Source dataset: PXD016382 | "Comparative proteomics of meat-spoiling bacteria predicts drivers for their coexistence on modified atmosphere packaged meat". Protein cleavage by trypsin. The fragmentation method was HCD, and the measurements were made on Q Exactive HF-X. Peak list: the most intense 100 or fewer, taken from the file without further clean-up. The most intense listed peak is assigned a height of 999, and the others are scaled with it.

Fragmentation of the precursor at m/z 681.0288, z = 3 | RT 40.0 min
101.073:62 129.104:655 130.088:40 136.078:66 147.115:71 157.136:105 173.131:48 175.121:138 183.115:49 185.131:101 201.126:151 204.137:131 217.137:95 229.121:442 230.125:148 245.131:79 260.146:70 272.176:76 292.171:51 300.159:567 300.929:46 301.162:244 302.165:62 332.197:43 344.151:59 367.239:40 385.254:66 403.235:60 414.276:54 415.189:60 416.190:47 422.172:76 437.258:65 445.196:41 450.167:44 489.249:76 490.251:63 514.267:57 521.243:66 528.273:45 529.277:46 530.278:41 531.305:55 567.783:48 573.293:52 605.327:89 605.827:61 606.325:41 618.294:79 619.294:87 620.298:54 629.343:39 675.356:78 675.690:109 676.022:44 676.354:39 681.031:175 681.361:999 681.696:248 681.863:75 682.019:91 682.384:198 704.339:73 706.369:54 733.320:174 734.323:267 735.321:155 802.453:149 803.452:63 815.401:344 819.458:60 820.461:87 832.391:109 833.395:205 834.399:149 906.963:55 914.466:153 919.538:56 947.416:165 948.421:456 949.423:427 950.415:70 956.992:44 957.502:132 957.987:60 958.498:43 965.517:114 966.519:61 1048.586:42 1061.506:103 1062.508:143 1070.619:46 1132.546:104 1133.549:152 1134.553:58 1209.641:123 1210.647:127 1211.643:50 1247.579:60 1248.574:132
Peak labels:
147.115 → y(1)
204.137 → y(2)
332.197 → y(3)
403.235 → y(4)
802.453 → y(8)
965.517 → y(9)
1209.641 → y(11)
605.327 → y(11)^2
956.992 → y(17)^2
573.293 → b(5)
704.339 → b(6)
129.104 → y(1)-H2O
130.088 → y(1)-NH3
514.267 → y(5)-NH3
815.401 → b(7)-NH3
675.356 → p-NH3^3
681.031 → p^3
101.073 → imm. Q
136.078 → imm. Y
605.827 → y(11)^2 isotope
606.325 → y(11)^2 2nd isotope
675.690 → p-NH3^3 isotope
676.022 → p-NH3^3 2nd isotope
676.354 → p-NH3^3 3rd isotope
803.452 → y(8) isotope
966.519 → y(9) isotope
1210.647 → y(11) isotope
1211.643 → y(11) 2nd isotope
Hits:
1. KTDEVMKPFYGTIQAQGK (confidence 0.99)
PTMs: none
Explained intensity: 25%
Bonds covered: 10 of 17
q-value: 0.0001
Source protein: Endolytic murein transglycosylase (mltG, A0A7Z8CXL3)
Position in protein: 237-254
Observed mass: 2040.065 Da
Stretches of unproven order: T2-V5, P8-F9, G11-Q14
Probably co-isolated: IDALDVDEAQDR (2+, m/z 680.33): y(1) 175.121, b(2) 229.121, b(3) 300.159, y(4) 489.249, b(5) 528.273, y(5) 618.294, y(6) 733.320, y(7) 832.391, y(8) 947.416